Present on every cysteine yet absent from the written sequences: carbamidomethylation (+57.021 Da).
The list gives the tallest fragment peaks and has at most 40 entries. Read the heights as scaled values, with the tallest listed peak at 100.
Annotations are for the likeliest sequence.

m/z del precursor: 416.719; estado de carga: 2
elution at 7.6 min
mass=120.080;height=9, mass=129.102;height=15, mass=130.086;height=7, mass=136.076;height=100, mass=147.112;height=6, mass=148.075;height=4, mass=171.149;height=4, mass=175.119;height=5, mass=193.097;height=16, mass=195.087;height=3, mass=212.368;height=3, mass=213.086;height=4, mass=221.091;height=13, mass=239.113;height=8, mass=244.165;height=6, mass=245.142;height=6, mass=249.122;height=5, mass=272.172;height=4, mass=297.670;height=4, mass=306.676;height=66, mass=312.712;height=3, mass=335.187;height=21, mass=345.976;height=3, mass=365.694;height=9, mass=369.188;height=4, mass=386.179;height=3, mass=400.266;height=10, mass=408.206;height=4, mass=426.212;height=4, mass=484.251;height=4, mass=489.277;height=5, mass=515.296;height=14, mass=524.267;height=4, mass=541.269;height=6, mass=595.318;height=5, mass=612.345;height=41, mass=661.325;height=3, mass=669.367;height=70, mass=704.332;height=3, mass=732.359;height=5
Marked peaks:
147.112  y(1)
244.165  y(2)
400.266  y(3)
515.296  y(4)
612.345  y(5)
306.676  y(5)²⁺
669.367  y(6)
335.187  y(6)²⁺
221.091  b(2)
129.102  y(1)-H2O
130.086  y(1)-NH3
595.318  y(5)-NH3
297.670  y(5)-H2O²⁺
193.097  a(2)
408.206  precursor-NH3²⁺
213.086  PD internal
369.188  PDR internal
136.076  imm(Y)
Likeliest peptide: YGPDRPK, probability 99%
Modifications: none; Molecular formula: C37H57N11O11; Intensity explained: 79%; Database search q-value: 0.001; Observed mass: 831.423 Da; Cleavage: one end was not made by the enzyme; Residues the ladder does not order: none

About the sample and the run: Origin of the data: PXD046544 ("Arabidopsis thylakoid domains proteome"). Biological source: Arabidopsis thaliana. Protease for the digest: trypsin. For these measurements the instrument was Q Exactive and fragmentation was done by HCD.